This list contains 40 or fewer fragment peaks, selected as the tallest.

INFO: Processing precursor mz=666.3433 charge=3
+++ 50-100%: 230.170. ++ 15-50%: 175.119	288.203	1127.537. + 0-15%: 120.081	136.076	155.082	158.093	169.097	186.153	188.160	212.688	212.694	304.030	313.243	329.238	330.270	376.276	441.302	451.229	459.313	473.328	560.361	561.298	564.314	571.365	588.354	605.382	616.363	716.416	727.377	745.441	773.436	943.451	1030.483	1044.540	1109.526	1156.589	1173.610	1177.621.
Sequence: (+229.16)-KTEQGPPSSEYIFER 65%; K(+229.16)TEQGPPSSEYIFER 30%
Positional isomers that this scan does not fully resolve.
Protein match: Ornithine aminotransferase, mitochondrial (Oat, P29758); Observed mass: 1996.008 Da
Assigned peaks for the leading candidate:
175.12  y1
451.23  y3
564.31  y4
727.38  y5
943.45  y7
1030.48  y8
1127.54  y9
459.31  b2
588.35  b3
716.42  b4
773.44  b5
158.09  y1-NH3
1109.53  y9-H2O
441.30  b2-H2O
330.27  a1
560.36  a3
745.44  a5
155.08  int GP
120.08  imm. F
136.08  imm. Y
230.17  whole tag

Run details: The analysed material came from Mus musculus. Conditions of this sample: material: liver. Protease used: trypsin. Measurements were performed with Q Exactive HF as the instrument.